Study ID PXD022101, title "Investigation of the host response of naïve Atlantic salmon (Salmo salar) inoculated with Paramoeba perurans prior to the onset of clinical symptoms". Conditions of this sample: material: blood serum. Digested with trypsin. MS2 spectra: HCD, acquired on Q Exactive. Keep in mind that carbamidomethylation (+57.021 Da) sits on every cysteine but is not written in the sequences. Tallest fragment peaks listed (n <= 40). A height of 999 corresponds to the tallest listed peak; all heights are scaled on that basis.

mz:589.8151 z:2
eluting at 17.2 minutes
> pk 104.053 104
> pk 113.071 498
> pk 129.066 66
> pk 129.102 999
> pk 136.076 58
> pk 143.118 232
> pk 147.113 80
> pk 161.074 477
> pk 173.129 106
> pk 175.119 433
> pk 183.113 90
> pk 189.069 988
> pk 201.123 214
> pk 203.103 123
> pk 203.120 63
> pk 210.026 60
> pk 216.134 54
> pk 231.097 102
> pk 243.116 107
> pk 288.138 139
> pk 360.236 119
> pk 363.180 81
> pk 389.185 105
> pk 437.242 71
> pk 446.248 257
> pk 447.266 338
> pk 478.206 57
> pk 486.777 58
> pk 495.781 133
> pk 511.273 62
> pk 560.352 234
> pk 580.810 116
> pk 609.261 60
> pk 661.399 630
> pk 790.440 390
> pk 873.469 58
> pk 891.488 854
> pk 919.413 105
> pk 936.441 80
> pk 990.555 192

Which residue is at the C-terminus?
Arginine, symbol R.

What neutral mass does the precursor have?
With 1.00728 as the proton mass, (m/z − 1.00728) × 2 = 1177.616 Da.

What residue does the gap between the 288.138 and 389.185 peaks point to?
Here the gap is 101.047, a match for threonine (T) with its residue mass of 101.048.

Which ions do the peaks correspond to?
[(104.053, "Imm-M"), (161.074, "a2"), (173.129, "internal VT-CO"), (175.119, "y1"), (183.113, "internal VT-H2O"), (189.069, "b2"), (201.123, "internal VT"), (203.103, "internal TE-CO"), (231.097, "internal TE"), (288.138, "b3"), (360.236, "y3"), (389.185, "b4"), (437.242, "y8-H2O^2+"), (446.248, "y8^2+"), (447.266, "y4"), (486.777, "y9-H2O^2+"), (495.781, "y9^2+"), (560.352, "y5"), (580.810, "parent-H2O^2+"), (661.399, "y6"), (790.440, "y7"), (873.469, "y8-H2O"), (891.488, "y8"), (990.555, "y9")]

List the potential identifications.
GMVTETISGKR 99%

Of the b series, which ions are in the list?
b2, b3 and b4.

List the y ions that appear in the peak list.
y1, y3, y4, y5, y6, y7, y8 and y9.

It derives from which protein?
Plasminogen (LOC106571394, A0A1S3MAB2), residues 380 to 390.

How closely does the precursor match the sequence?
By calculation the m/z is 589.8135, which means an error of +2.7 ppm.